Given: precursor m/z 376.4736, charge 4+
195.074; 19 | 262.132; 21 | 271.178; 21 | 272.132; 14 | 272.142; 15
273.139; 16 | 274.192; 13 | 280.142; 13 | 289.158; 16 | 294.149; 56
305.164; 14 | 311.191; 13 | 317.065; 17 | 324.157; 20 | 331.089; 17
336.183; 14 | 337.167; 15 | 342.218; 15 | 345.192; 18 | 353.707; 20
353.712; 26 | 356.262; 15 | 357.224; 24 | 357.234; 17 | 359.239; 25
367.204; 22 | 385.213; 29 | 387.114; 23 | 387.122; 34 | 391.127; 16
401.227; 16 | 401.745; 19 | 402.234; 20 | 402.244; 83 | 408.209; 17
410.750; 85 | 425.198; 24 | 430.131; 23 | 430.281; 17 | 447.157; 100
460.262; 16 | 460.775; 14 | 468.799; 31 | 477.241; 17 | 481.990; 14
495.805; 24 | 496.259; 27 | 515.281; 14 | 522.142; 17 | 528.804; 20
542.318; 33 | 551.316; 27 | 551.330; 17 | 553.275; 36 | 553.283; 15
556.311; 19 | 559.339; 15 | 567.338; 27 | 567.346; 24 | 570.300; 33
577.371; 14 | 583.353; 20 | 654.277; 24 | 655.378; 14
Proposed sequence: RDIQGLPRHAALR
Match confidence: secure
PTMs: none
Mass error: +4.2 ppm
Intensity explained: 33%
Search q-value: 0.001
Species: Mus musculus
Interpreted peaks: 359.239 (y3), 430.281 (y4), 567.338 (y5), 410.750 (y7++), 495.805 (y9++), 272.132 (b2), 385.213 (b3), 570.300 (b5), 271.178 (y2-NH3), 342.218 (y3-NH3), 353.707 (y6-NH3++), 402.234 (y7-NH3++), 551.316 (y10-NH3++), 367.204 (b3-H2O), 496.259 (b4-NH3), 553.275 (b5-NH3), 460.262 (b8-NH3++), 357.224 (a3), 280.142 (int HAA)

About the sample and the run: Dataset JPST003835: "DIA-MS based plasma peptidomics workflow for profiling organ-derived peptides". Sample origin: Mus musculus. Take into account that no protease digestion was applied to these peptides. Analysis was carried out on timsTOF HT.